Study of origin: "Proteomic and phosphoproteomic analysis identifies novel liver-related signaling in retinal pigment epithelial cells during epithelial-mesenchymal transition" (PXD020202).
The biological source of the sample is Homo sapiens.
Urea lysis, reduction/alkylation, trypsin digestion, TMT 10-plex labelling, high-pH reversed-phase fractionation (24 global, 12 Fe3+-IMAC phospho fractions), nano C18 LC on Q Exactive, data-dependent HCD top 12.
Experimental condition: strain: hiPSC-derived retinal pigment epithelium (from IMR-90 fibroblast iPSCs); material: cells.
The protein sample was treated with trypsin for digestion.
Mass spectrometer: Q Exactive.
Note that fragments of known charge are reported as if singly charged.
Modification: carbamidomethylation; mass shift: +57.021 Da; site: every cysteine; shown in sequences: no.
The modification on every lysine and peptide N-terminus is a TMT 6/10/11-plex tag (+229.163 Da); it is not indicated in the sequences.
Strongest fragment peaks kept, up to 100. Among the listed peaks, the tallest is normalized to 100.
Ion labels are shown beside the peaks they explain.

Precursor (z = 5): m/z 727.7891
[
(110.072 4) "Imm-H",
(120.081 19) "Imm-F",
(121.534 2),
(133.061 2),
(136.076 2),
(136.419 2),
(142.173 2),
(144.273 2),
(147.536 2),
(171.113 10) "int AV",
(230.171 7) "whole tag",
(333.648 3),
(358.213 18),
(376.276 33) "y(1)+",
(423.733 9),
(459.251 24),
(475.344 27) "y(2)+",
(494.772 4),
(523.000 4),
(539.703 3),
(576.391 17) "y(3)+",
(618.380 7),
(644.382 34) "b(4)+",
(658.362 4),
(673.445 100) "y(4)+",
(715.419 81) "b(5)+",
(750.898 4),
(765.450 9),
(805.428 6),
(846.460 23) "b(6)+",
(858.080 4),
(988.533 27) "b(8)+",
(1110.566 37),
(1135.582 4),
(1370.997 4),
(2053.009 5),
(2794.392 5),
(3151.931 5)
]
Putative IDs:
- TAIEAMAAVFGGTQSLHTNSFDEALGLPTVK, 90%
Mods: only the fixed ones | Molecular formula: C156[13C]8H262N38[15N]2O50S | Bonds covered: 8 of 30 | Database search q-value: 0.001 | Protein: Methylmalonyl-CoA mutase, mitochondrial (MMUT, P22033) | Species: Homo sapiens | Neutral mass: 3633.909 Da | Order taken from the database: T1-E4, V9-L27